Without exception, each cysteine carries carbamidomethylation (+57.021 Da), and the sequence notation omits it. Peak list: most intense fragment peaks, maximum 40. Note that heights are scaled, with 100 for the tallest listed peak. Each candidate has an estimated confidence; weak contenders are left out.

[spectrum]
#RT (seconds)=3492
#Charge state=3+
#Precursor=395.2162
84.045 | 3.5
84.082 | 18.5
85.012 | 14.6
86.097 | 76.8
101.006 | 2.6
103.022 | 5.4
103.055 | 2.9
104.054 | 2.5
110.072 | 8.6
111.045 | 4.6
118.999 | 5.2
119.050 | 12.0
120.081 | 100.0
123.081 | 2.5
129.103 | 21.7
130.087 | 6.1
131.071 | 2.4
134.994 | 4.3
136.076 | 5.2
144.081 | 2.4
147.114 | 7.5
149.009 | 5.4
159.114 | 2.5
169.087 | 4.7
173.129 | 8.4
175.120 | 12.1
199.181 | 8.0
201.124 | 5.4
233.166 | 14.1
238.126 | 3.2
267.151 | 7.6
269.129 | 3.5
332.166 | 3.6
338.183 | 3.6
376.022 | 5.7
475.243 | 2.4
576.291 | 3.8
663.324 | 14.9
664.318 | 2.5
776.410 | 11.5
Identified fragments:
175.120  y1 +R
338.183  y2 +Y
475.243  y3 +H
238.126  y3++
576.291  y4 +T
663.324  y5 +S
332.166  y5++
776.410  y6 +L
267.151  a2
173.129  int(LS-CO)
201.124  int(LS)
86.097  imm(L/I)
110.072  imm(H)
120.081  imm(F)
136.076  imm(Y)
Candidate: FFILSTHYR, almost certain
Modified residues: none | Precursor mass error: +6.9 ppm | Share of listed intensity explained: 62% | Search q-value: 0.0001 | Protein: Cysteine--tRNA ligase (cysS, Q1PXJ6) | Protein positions: 302-310 | Measured neutral mass: 1182.627 Da | Residues whose order the peaks leave open: F1-I3

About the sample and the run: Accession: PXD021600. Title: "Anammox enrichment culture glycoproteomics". The study covers Candidatus Kuenenia stuttgartensis and Candidatus Brocadia sapporoensis. Conditions of this sample: material: enrichment culture biomass. Proteins were proteolysed with trypsin. Instrument and fragmentation method: Q Exactive, HCD.